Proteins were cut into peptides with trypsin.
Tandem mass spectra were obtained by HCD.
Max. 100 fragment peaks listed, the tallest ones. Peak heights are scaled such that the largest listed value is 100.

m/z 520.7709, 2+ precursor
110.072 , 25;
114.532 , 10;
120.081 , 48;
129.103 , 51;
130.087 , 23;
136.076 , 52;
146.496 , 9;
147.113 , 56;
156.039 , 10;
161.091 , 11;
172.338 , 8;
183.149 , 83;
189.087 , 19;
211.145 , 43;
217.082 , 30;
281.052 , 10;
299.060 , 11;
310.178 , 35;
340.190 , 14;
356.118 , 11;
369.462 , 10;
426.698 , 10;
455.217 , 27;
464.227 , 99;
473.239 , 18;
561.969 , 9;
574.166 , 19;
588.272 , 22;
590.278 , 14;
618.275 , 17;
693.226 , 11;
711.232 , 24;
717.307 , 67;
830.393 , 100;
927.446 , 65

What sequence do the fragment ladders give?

Precursor at m/z 520.7709 and 2+, hence neutral mass 1039.527 Da.

y ions in order from the C-terminus, measured from water plus a proton (19.018):
y1 147.113: +128.095 = K
y2 310.178: +163.065 = Y
y3 473.239: +163.061 = Y
y4 588.272: +115.033 = D
y5 717.307: +129.035 = E
y6 830.393: +113.086 = L/I
y7 927.446: +97.053 = P
From the end of the y ladder to the whole peptide (MH+): 113.09 = L/I

Matched to LPLEDYYK, 1039.523 Da calc. The masses do not tell L from I, so that choice is not read from the ladders.

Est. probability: 99%
Marked peaks:
- y(1)-H2O, 129.103
- y(1)-NH3, 130.087
- immonium Y, 136.076
- y(1), 147.113
- a(2), 183.149
- b(2), 211.145
- y(2), 310.178
- int. PLE, 340.190
- y(7)-H2O²⁺, 455.217
- y(7)²⁺, 464.227
- y(3), 473.239
- y(4), 588.272
- int. PLEDY, 618.275
- y(5), 717.307
- y(6), 830.393
- y(7), 927.446